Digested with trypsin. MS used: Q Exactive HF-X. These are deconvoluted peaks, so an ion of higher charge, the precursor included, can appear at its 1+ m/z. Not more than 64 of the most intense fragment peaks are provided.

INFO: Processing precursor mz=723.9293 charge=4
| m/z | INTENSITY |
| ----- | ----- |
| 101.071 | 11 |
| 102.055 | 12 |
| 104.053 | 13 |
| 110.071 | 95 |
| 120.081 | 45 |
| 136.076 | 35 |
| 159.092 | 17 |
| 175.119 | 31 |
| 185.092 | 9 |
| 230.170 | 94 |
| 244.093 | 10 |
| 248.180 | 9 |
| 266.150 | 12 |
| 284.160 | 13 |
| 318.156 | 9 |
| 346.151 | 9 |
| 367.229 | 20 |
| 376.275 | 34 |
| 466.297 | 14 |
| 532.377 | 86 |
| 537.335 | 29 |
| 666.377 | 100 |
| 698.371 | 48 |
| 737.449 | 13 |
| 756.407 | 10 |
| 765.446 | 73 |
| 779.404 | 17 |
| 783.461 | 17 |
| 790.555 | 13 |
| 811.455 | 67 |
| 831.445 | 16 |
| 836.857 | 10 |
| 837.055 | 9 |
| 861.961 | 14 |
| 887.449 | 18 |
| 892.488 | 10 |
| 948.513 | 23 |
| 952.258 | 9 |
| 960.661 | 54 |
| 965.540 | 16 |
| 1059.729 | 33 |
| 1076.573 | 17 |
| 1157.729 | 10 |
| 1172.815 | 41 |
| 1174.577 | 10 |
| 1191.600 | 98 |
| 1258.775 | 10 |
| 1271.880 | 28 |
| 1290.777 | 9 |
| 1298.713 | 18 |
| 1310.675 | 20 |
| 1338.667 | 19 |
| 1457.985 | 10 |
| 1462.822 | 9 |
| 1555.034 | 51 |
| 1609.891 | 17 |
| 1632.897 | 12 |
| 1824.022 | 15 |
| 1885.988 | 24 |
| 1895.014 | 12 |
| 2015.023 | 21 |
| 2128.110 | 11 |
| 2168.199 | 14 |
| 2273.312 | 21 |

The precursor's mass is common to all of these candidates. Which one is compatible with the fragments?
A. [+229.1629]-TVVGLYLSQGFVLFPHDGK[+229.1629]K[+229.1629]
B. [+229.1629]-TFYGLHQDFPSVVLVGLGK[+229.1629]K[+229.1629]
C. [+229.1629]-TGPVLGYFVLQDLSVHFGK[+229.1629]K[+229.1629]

Candidate B.

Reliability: very high
Fragment ions: {"101.07": "Imm-Q", "110.07": "Imm-H", "120.08": "Imm-F", "136.08": "Imm-Y", "185.09": "internal-PS", "230.17": "whole tag", "244.09": "internal-QD", "266.15": "internal-PSV-H2O", "284.16": "internal-PSV", "376.28": "y1", "698.37": "b4", "783.46": "a5", "790.56": "y3", "811.46": "b5", "948.51": "b6", "960.66": "y5", "1059.73": "y6", "1076.57": "b7", "1172.82": "y7", "1174.58": "b8-NH3", "1191.60": "b8", "1271.88": "y8", "1310.68": "a9", "1338.67": "b9", "1457.99": "y10", "1555.03": "y11"}